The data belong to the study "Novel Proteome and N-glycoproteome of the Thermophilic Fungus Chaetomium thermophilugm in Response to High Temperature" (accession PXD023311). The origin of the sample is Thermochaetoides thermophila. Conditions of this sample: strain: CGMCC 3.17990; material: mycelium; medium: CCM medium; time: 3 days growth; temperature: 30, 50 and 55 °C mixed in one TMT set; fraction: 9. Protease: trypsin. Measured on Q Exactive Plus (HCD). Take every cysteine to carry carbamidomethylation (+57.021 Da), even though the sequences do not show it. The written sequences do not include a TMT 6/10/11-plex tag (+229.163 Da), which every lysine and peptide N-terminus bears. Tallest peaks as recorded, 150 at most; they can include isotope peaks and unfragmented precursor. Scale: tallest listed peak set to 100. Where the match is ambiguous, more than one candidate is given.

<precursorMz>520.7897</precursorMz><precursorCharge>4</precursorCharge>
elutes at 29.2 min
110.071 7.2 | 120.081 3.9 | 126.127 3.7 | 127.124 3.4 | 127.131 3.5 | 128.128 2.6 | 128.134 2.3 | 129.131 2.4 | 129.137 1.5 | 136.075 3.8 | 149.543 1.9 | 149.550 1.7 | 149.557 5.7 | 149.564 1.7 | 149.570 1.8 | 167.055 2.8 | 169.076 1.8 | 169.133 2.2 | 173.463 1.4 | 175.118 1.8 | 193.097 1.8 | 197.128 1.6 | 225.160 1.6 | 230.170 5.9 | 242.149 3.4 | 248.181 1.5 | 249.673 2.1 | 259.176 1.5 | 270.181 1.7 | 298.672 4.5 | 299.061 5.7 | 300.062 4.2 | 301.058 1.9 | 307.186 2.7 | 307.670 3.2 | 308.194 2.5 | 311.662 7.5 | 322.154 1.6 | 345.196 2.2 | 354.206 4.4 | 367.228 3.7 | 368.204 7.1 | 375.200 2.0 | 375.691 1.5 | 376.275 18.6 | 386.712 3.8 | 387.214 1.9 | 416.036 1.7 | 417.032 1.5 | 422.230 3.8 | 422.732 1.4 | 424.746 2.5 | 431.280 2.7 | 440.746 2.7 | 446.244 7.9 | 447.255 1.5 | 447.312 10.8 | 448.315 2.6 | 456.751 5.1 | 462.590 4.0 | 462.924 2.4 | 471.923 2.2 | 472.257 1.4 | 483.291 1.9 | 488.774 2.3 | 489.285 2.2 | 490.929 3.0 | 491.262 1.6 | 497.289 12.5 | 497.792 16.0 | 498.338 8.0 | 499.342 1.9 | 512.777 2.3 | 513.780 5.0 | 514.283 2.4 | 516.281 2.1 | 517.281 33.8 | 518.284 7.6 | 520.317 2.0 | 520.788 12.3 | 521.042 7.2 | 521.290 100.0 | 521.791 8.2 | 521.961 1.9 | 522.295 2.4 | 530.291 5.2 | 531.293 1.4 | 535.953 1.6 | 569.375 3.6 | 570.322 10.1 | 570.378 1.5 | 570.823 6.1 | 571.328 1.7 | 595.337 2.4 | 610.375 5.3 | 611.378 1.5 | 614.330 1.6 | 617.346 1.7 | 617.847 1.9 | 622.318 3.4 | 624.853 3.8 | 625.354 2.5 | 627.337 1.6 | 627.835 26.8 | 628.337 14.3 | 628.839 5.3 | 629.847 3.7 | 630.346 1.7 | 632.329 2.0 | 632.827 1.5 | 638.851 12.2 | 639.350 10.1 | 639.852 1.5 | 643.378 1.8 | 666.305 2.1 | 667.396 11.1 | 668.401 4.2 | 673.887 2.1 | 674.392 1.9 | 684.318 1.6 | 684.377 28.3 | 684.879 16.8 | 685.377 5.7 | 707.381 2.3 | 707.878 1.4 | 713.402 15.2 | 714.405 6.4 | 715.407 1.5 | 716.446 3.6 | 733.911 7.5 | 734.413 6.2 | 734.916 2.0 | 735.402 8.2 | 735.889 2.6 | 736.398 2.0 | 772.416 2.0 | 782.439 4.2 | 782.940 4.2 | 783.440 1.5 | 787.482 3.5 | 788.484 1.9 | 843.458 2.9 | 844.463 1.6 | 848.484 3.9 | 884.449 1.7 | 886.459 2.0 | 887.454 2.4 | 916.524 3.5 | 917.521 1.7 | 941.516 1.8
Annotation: nothing assigned
Assignment: not identified
Neutral mass: 2079.130 Da